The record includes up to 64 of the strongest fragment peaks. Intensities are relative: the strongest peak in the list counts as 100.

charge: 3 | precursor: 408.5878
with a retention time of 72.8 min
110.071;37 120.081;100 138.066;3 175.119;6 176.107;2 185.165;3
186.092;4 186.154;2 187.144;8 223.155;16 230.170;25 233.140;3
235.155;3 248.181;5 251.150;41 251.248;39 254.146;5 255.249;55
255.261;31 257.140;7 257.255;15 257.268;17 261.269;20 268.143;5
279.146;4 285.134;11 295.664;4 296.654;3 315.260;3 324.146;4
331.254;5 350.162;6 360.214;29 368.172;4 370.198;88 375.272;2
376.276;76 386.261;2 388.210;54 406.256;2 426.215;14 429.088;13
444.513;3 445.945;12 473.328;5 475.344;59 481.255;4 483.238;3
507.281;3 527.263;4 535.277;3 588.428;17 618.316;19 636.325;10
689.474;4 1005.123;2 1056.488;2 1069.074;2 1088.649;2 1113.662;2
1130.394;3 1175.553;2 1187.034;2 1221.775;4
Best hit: HLHFTLVK(tmt)
ID confidence: 99%
Modifications: a TMT 6/10/11-plex tag on K8; Molecular formula: C56[13C]4H95N14[15N]O12; Intensity explained: 64%; Bonds covered: 6 of 7; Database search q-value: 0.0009; Precursor neutral mass: 1222.742 Da; Order not shown by the fragments: H1-L2
Assigned peaks: 376.276 is y1, 475.344 is y2, 588.428 is y3, 689.474 is y4, 251.150 is b2, 388.210 is b3, 535.277 is b4, 268.143 is b4 2+, 636.325 is b5, 233.140 is b2-H2O, 370.198 is b3-H2O, 618.316 is b5-H2O, 223.155 is a2, 360.214 is a3, 507.281 is a4, 257.140 is int HF-CO, 285.134 is int HF, 110.071 is immonium H, 120.081 is immonium F, 230.170 is cleaved tag

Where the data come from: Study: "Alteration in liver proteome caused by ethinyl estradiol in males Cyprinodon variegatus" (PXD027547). Sample organism: Cyprinodon variegatus. Sample details: run type: fraction series; material: liver; sex: male; TMT mix: 5 ethinyl estradiol 100 ng/L pools and 5 solvent control (DMSO) pools; time: 7 days exposure. The proteins were cleaved with trypsin. Recorded on LTQ Orbitrap Elite.